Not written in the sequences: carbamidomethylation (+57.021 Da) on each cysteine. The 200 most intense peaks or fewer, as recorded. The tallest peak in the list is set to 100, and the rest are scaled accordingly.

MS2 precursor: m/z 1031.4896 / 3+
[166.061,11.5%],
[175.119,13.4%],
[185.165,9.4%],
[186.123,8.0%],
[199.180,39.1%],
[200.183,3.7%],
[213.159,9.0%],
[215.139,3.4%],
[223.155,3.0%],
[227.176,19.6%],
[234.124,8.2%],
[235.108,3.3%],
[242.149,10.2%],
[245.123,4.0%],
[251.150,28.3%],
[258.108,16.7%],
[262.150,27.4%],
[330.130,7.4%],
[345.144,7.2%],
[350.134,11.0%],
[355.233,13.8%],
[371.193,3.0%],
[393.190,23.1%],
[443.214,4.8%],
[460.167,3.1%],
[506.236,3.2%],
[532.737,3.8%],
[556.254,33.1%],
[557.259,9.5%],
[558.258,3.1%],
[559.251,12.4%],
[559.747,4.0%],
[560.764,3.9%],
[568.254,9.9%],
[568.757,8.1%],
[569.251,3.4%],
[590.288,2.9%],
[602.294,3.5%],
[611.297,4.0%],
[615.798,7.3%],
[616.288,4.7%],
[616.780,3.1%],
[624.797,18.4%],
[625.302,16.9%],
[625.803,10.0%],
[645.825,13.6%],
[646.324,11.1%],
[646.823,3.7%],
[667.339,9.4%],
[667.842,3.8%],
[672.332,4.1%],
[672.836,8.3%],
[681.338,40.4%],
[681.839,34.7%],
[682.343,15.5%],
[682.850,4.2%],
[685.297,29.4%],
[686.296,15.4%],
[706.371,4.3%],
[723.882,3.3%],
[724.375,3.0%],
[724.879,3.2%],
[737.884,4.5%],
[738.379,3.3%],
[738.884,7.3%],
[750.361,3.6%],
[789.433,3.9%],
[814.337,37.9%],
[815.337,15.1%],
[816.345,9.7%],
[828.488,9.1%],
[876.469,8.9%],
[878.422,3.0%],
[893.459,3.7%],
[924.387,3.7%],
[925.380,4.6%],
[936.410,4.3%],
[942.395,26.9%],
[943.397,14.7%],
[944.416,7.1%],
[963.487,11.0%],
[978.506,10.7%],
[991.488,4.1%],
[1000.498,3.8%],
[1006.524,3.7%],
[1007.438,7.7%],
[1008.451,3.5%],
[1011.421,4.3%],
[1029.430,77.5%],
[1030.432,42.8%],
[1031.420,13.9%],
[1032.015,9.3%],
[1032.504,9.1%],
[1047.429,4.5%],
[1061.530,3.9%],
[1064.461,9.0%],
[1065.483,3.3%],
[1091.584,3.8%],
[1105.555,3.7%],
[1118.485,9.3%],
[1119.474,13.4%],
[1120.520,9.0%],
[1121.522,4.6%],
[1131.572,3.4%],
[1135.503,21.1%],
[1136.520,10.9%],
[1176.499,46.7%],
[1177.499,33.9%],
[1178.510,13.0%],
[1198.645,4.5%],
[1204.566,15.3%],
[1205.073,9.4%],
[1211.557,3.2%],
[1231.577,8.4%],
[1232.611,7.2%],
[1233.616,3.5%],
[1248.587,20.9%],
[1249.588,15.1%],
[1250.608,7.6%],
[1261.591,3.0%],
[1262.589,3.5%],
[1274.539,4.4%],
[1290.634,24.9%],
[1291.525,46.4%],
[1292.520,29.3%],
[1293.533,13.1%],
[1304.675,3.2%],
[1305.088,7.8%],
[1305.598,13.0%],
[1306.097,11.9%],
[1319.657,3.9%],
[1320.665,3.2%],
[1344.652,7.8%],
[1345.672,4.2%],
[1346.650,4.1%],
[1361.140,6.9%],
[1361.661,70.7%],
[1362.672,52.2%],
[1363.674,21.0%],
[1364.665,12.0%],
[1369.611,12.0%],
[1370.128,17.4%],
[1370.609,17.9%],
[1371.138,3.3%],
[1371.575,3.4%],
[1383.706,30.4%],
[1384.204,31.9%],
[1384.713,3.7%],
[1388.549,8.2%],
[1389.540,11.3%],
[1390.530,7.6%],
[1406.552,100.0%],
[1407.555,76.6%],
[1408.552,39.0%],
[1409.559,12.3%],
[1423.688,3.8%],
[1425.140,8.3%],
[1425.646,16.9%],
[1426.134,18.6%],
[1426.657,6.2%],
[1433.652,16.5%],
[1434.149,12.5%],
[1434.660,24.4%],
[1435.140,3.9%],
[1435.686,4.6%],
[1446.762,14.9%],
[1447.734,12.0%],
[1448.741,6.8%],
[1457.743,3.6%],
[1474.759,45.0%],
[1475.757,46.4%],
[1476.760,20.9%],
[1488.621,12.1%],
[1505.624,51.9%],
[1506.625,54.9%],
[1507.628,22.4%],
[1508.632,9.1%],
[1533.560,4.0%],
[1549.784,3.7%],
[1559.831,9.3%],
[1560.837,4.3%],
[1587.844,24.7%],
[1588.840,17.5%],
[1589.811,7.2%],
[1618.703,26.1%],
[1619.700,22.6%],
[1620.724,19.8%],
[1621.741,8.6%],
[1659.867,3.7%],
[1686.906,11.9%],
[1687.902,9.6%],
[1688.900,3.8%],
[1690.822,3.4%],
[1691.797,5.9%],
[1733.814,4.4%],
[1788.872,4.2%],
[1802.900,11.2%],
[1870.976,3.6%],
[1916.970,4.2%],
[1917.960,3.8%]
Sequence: LIQESDAVRYDAILVDDFSQEEYMSR
Reliability: 99%
Lower-ranked matches: none
Calculated mass: 3091.4444 Da
Matched intensity: 69%
Bond coverage: 19 of 25
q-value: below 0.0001
Source protein: Acyl-coenzyme A dehydrogenase (B9G79_08260, A0A1Z3N7Y6)
Residues: 789-814
Residues whose order the peaks leave open: D6-D11
Fragment annotation: 175.12 y1, 185.17 internal LV-CO, 199.18 a2, 200.18 a2 isotope, 213.16 internal LV, 227.18 b2, 235.11 internal FS, 242.15 internal IQ, 245.12 y2-NH3, 258.11 internal QE, 262.15 y2, 330.13 internal VDD, 350.13 internal YDA, 355.23 b3, 371.19 internal IQE, 393.19 y3, 443.21 internal LVDD, 460.17 internal QESD, 506.24 internal RYDA, 556.25 y4, 557.26 y4 isotope, 558.26 y4 2nd isotope, 645.83 b11++, 646.32 b11++ isotope, 646.82 b11++ 2nd isotope, 672.33 b12-H2O++, 672.84 b12-NH3++, 681.34 b12++, 681.84 b12++ isotope, 682.34 b12++ 2nd isotope, 682.85 b12++ 3rd isotope, 685.30 y5, 686.30 y5 isotope, 737.88 b13++, 738.38 b13++ isotope, 814.34 y6, 815.34 y6 isotope, 816.35 y6 2nd isotope, 924.39 y7-H2O, 925.38 y7-NH3, 942.40 y7, 943.40 y7 isotope, 1011.42 y8-H2O, 1029.43 y8, 1030.43 y8 isotope, 1176.50 y9, 1177.50 y9 isotope, 1178.51 y9 2nd isotope, 1204.57 b21++, 1205.07 b21++ isotope, 1261.59 y21++, 1290.63 b11, 1291.53 y10, 1292.52 y10 isotope, 1293.53 y10 2nd isotope, 1305.09 y22++, 1305.60 y22++ isotope, 1306.10 y22++ 2nd isotope, 1344.65 b12-NH3, 1361.66 b12, 1362.67 b12 isotope, 1363.67 b12 2nd isotope, 1369.61 y23++, 1388.55 y11-H2O, 1389.54 y11-NH3, 1406.55 y11, 1407.56 y11 isotope, 1408.55 y11 2nd isotope, 1409.56 y11 3rd isotope, 1425.14 y24-NH3++, 1425.65 y24-NH3++ isotope, 1433.65 y24++, 1434.15 y24++ isotope, 1434.66 y24++ 2nd isotope, 1446.76 a13, 1457.74 b13-NH3, 1474.76 b13, 1475.76 b13 isotope, 1476.76 b13 2nd isotope, 1505.62 y12, 1506.63 y12 isotope, 1507.63 y12 2nd isotope, 1508.63 y12 3rd isotope, 1587.84 b14, 1588.84 b14 isotope, 1618.70 y13, 1619.70 y13 isotope, 1686.91 b15, 1687.90 b15 isotope, 1688.90 b15 2nd isotope, 1916.97 b17, 1917.96 b17 isotope

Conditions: Sample details: organism: Bdellovibrio bacteriovorus; material: cells; extract: whole cell extract; method: Q Exactive, HCD, 120 min gradient. The digestion used trypsin. For these spectra the fragmentation method was HCD.